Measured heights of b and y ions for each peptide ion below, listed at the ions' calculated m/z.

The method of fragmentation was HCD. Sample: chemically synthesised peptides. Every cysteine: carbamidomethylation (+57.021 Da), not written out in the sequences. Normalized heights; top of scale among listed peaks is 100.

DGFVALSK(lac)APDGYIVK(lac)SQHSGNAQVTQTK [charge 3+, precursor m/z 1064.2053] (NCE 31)
147.113	19	y1
173.056	1	b2
248.160	4	y2
320.124	41	b3
376.219	2	y3
419.193	26	b4
477.267	4	y4
490.230	29	b5
576.335	3	y5
603.314	18	b6
690.346	5	b7
693.342	13	y13²⁺
704.394	9	y6
775.431	3	y7
842.934	12	y15²⁺
889.474	4	y8
899.476	6	y16²⁺
946.495	15	y9
961.499	7	b9
1009.519	47	y18²⁺
1011.015	3	b18²⁺
1033.527	26	y10
1067.032	2	y19²⁺
1115.559	100	y20²⁺
1151.077	50	y21²⁺
1151.571	64	b21²⁺
1170.586	10	y11
1208.593	1	b22²⁺
1230.600	8	b12
1251.135	16	y22²⁺
1294.651	38	y23²⁺
1357.675	1	b25²⁺
1385.677	2	y13
1386.712	20	y25²⁺
1506.747	38	b14
1585.793	4	y14
1684.861	4	y15

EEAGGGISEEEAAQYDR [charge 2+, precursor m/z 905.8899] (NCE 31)
175.119	34	y1
259.092	24	b2
290.146	11	y2
330.130	7	b3
387.151	2	b4
444.173	2	b5
453.209	25	y3
491.217	1	y8²⁺
501.194	12	b6
581.268	18	y4
614.278	8	b7
652.305	25	y5
684.307	3	y12²⁺
701.310	1	b8
723.342	26	y6
776.847	1	y15²⁺
830.353	1	b9
841.369	1	y16²⁺
852.385	20	y7
959.395	1	b10
981.427	26	y8
1088.438	1	b11
1110.470	24	y9
1159.475	1	b12
1197.502	100	y10
1310.586	9	y11
1367.607	11	y12
1424.629	7	y13
1481.650	14	y14
1552.687	5	y15

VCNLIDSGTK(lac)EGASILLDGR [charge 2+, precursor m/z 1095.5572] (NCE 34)
175.119	35	y1
232.140	100	y2
347.167	25	y3
460.251	23	y4
573.336	35	y5
686.420	9	y6
773.452	21	y7
844.489	13	y8
901.510	47	y9
1030.553	20	y10
1230.669	21	y11
1331.717	12	y12
1388.738	30	y13
1475.770	40	y14
1590.797	60	y15
1703.881	25	y16

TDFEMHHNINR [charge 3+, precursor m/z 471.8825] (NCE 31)
175.119	66	y1
217.082	48	b2
289.162	7	y2
327.178	20	y5²⁺
364.150	2	b3
381.150	1	b6²⁺
395.707	44	y6²⁺
402.246	12	y3
449.679	1	b7²⁺
461.227	38	y7²⁺
493.193	1	b4
516.289	32	y4
525.749	24	y8²⁺
563.243	3	b9²⁺
599.283	100	y9²⁺
624.233	1	b5
653.348	67	y5
656.796	48	y10²⁺
761.292	1	b6
790.407	20	y6
921.447	9	y7
1050.490	2	y8

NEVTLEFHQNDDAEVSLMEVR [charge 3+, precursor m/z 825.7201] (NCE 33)
175.119	92	y1
244.093	100	b2
274.187	25	y2
343.161	35	b3
403.230	17	y3
534.270	31	y4
647.354	41	y5
734.387	84	y6
821.878	34	y14²⁺
833.455	33	y7
1033.535	50	y9
1098.521	59	b9
1148.562	23	y10
1377.631	30	y12

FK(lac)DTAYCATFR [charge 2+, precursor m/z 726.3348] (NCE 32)
175.119	100	y1
322.187	57	y2
348.192	67	b2
423.235	28	y3
463.219	28	b3
494.272	29	y4
552.743	1	y9²⁺
564.266	10	b4
635.304	11	b5
639.279	3	b10²⁺
652.801	2	y10²⁺
654.303	12	y5
817.366	11	y6
989.451	3	y8
1104.478	2	y9

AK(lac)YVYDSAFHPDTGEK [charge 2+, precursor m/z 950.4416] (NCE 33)
147.113	8	y1
272.160	100	b2
333.177	4	y3
434.225	20	y4
435.224	69	b3
534.292	6	b4
549.251	7	y5
646.304	81	y6
683.799	4	y12²⁺
733.833	3	b12²⁺
783.363	17	y7
784.357	6	b13²⁺
930.432	9	y8
1001.469	8	y9
1088.501	16	y10
1203.528	18	y11
1254.579	4	b10
1366.591	33	y12
1465.659	15	y13
1466.659	17	b12
1628.723	12	y14

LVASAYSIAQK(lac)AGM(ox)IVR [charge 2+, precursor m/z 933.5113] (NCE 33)
175.119	53	y1
213.160	69	b2
274.187	21	y2
284.197	32	b3
371.229	14	b4
387.271	21	y3
442.266	14	b5
534.307	8	y4
591.328	41	y5
605.329	8	b6
662.365	50	y6
692.361	4	b7
862.482	37	y7
990.540	52	y8
1061.577	100	y9
1174.661	34	y10
1261.693	61	y11
1424.757	43	y12
1495.794	10	y13
1582.826	8	y14
1653.863	10	y15

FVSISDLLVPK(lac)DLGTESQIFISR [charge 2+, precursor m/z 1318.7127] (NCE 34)
175.119	4	y1
247.144	6	b2
262.151	6	y2
334.176	5	b3
375.235	3	y3
447.260	2	b4
522.303	6	y4
534.292	1	b5
635.388	2	y5
649.319	5	b6
762.403	5	b7
763.446	1	y6
831.938	2	y14²⁺
850.478	8	y7
875.487	3	b8
974.556	1	b9
979.521	2	y8
1080.568	2	y9
1137.590	8	y10
1250.674	22	y11
1365.701	6	y12
1565.817	2	y13
1662.870	100	y14
1761.938	14	y15
1875.022	5	y16
1988.106	1	y17

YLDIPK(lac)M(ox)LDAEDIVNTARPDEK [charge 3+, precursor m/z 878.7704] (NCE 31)
147.113	9	y1
276.155	16	y2
277.155	33	b2
392.182	100	b3
401.721	1	b6²⁺
465.736	3	y8²⁺
475.239	2	b7²⁺
488.235	7	y4
505.266	5	b4
515.270	8	y9²⁺
571.812	1	y10²⁺
624.813	1	b10²⁺
644.336	4	y5
693.847	1	y12²⁺
715.373	4	y6
729.365	2	y13²⁺
786.879	3	y14²⁺
802.435	1	b6
816.421	7	y7
843.421	4	y15²⁺
916.938	2	y16²⁺
930.464	12	y8
949.470	1	b7
960.469	2	b16²⁺
1016.996	3	y17²⁺
1029.532	11	y9
1065.523	38	y18²⁺
1122.065	2	y19²⁺
1122.564	4	b19²⁺
1142.616	5	y10
1177.581	1	b9
1179.578	2	y20²⁺
1180.078	2	b20²⁺
1257.643	3	y11
1377.661	1	b11
1386.686	3	y12
1457.723	4	y13
1572.750	4	y14
1685.834	3	y15
1832.870	1	y16

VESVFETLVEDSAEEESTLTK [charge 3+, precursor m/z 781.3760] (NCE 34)
147.113	34	y1
229.118	94	b2
248.160	54	y2
316.150	35	b3
361.245	28	y3
415.219	10	b4
462.292	37	y4
549.324	64	y5
562.287	8	b5
678.367	62	y6
691.330	13	b6
792.377	19	b7
807.409	96	y7
905.461	23	b8
936.452	100	y8
1004.530	9	b9
1007.489	55	y9
1094.521	47	y10
1209.548	60	y11
1338.591	59	y12
1437.659	22	y13
1550.743	5	y14

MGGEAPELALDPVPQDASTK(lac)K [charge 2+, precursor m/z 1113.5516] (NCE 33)
147.113	2	y1
189.069	3	b2
246.091	5	b3
347.229	8	y2
375.133	6	b4
446.170	6	b5
448.277	7	y3
535.309	12	y4
543.223	1	b6
606.346	17	y5
672.266	3	b7
721.373	9	y6
721.380	9	y13²⁺
785.350	6	b8
856.387	6	b9
946.484	100	y8
1045.552	3	y9
1084.498	2	b11
1142.605	57	y10
1257.632	13	y11
1370.716	7	y12
1441.753	8	y13
1554.837	2	y14
1780.933	4	y16